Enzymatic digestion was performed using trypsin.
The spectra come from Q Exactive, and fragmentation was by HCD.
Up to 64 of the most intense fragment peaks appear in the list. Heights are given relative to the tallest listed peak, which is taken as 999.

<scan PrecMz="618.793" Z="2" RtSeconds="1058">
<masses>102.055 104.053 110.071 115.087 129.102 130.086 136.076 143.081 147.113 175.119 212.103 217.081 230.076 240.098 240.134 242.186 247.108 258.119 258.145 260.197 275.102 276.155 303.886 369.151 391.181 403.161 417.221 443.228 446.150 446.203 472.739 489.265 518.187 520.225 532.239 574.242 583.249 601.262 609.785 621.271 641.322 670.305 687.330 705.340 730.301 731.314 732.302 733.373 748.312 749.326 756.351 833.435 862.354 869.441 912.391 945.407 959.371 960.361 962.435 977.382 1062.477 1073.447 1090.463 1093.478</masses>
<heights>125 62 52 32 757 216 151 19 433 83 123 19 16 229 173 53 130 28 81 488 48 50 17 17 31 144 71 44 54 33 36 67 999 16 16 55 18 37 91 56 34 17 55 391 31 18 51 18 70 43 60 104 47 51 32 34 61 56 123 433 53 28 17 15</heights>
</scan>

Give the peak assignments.
y1-H2O (129.10) | y2 (260.20) | y1 (147.11) | b8 (977.38) | y6 (705.34) | y1-NH3 (130.09) | internal EK-H2O (240.13) | immonium Y (136.08) | a2 (247.11) | immonium E (102.06) | y7 (833.44) | precursor-H2O++ (609.79) | internal EK (258.15) | y7++ (417.22) | b6 (748.31) | y4 (489.27) | b8-H2O (959.37) | b8-NH3 (960.36) | y6-H2O (687.33) | internal SEND (446.15) | a9 (1062.48) | y2-H2O (242.19) | b2 (275.10) | b7 (862.35) | b5-H2O (601.26) | y8-H2O++ (472.74) | b6-H2O (730.30) | b9-NH3 (1073.45) | internal SE (217.08) | b9 (1090.46) | internal ND (230.08) | b4 (532.24)

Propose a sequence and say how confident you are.
* (pyro)-QYEKSENDLK - very high, 99%